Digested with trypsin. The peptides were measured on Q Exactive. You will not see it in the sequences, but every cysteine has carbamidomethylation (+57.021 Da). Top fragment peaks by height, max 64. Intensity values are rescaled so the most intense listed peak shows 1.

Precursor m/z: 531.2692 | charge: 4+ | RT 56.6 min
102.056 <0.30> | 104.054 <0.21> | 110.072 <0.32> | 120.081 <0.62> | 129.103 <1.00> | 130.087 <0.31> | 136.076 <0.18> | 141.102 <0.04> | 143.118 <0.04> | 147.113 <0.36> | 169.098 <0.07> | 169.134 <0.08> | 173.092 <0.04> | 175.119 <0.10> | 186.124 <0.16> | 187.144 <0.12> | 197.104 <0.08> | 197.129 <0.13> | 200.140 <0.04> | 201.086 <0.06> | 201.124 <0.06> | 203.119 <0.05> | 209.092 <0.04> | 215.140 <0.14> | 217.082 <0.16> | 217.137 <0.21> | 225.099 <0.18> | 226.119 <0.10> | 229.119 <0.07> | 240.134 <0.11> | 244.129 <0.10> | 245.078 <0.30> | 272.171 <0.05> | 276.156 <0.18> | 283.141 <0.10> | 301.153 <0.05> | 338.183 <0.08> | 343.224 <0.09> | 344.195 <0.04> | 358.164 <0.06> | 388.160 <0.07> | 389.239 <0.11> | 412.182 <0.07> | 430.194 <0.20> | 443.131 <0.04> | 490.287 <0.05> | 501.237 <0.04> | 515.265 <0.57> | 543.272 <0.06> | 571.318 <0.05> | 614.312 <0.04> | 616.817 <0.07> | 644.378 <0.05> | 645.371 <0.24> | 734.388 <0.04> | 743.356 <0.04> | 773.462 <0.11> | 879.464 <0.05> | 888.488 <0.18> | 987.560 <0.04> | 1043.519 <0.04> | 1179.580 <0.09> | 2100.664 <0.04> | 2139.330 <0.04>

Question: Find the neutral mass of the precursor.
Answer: Evaluating 4 × (m/z − 1.00728) gives 2121.048 Da.

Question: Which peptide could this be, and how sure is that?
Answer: GKDEIAEISHYFNQTIEK
Confidence in the match: near certain, 99%

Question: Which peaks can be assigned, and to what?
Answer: [(147.11, "y(1)"), (276.16, "y(2)"), (389.24, "y(3)"), (490.29, "y(4)"), (879.46, "y(7)"), (1179.58, "y(9)"), (186.12, "b(2)"), (301.15, "b(3)"), (430.19, "b(4)"), (543.27, "b(5)"), (614.31, "b(6)"), (743.36, "b(7)"), (129.10, "y(1)-H2O"), (130.09, "y(1)-NH3"), (169.10, "b(2)-NH3"), (283.14, "b(3)-H2O"), (412.18, "b(4)-H2O"), (338.18, "ISH internal"), (358.16, "DEI internal"), (388.16, "SHY internal"), (102.06, "E immonium"), (110.07, "H immonium"), (120.08, "F immonium"), (136.08, "Y immonium")]
Looks chimeric with: TKAPVFMIDEVDKIGNSVR/4 at m/z 530.54, with y(1) 175.12, b(6) 644.38, y(6) 645.37, y(7) 773.46, y(8) 888.49, y(9) 987.56